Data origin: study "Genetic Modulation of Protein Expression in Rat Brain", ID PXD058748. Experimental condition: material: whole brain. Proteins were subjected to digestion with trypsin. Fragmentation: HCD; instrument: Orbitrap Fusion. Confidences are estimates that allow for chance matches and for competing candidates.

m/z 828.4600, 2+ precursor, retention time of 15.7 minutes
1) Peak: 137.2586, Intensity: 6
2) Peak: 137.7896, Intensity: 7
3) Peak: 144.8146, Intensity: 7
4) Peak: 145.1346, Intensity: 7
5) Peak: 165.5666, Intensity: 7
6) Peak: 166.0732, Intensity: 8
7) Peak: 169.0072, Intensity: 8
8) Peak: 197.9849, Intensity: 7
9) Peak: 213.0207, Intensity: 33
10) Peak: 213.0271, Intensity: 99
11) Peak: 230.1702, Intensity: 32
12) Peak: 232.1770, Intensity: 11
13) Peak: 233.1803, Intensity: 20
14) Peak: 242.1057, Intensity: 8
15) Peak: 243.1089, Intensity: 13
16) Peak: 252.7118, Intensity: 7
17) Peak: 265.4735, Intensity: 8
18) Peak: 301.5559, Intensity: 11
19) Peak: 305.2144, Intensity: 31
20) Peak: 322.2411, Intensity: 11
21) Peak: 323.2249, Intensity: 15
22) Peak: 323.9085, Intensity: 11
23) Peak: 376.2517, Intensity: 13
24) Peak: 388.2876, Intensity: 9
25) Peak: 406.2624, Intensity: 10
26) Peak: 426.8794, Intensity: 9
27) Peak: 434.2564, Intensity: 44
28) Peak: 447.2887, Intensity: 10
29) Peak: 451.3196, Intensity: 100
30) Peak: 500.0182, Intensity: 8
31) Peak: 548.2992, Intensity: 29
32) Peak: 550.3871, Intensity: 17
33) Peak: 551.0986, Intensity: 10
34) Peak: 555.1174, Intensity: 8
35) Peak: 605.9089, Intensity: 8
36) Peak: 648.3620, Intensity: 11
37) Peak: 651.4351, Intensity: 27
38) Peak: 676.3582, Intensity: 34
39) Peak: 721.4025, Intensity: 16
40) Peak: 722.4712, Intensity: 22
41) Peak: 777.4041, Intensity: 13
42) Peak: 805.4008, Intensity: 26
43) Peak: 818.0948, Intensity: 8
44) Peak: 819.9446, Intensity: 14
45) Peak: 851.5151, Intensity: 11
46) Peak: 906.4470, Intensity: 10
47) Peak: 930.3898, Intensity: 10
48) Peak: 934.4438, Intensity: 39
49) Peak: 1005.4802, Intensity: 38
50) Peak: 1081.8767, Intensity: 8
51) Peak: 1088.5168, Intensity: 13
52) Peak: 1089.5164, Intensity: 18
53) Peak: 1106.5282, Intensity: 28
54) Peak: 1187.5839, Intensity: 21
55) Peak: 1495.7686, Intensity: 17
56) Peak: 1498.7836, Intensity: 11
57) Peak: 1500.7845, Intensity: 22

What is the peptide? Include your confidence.
1) [+304.2071]-ENQEEATVK[+304.2071] (prob. 99%)

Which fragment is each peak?
451.3196	y1
550.3871	y2
651.4351	y3
722.4712	y4
851.5151	y5
434.2564	b1
548.2992	b2
676.3582	b3
805.4008	b4
934.4438	b5
1005.4802	b6
1106.5282	b7
1088.5168	b7-H2O
1187.5839	b8-H2O
406.2624	a1
648.3620	a3
777.4041	a4
906.4470	a5
819.9446	prec-NH3(2+)
243.1089	internal NQ
305.2144	intact tag
1089.5164	b7-H2O isotope

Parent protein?
Histidine-rich calcium binding protein (Hrc, Q80W59), residues 444 to 452.

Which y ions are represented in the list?
y1, y2, y3, y4 and y5.

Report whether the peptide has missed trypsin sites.
The peptide contains none.

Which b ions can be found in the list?
b1, b2, b3, b4, b5, b6 and b7.